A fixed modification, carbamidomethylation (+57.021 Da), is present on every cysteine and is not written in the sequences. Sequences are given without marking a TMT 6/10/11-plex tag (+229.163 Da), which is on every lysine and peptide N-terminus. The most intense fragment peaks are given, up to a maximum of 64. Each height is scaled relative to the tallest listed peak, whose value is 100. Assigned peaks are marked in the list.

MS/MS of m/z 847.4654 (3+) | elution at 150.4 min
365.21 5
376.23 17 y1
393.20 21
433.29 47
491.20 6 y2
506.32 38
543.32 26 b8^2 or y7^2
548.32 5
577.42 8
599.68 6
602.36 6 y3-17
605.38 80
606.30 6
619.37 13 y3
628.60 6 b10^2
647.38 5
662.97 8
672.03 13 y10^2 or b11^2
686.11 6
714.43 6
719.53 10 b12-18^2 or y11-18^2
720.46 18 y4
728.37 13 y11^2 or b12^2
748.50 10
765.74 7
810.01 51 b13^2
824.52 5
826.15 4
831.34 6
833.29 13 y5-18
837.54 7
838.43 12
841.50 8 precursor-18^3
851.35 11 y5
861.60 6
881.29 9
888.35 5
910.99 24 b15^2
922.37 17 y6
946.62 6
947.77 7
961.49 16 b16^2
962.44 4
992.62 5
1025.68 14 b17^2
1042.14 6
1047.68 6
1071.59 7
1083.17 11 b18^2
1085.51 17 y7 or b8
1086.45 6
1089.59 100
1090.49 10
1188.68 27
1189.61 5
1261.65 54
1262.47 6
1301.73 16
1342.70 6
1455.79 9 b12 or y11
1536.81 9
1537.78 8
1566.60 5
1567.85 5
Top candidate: RDLVLSGDLGSLYAMTQDK, 99%
Modifications: only the fixed ones | Formula: C105[13C]8H188N26[15N]2O35S | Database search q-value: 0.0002

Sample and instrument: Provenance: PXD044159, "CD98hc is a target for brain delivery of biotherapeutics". The biological source of the sample is Homo sapiens. Cleaved with trypsin. Setup: Orbitrap Fusion, CID. Fragments were measured at unit resolution, so match them within 0.5 m/z.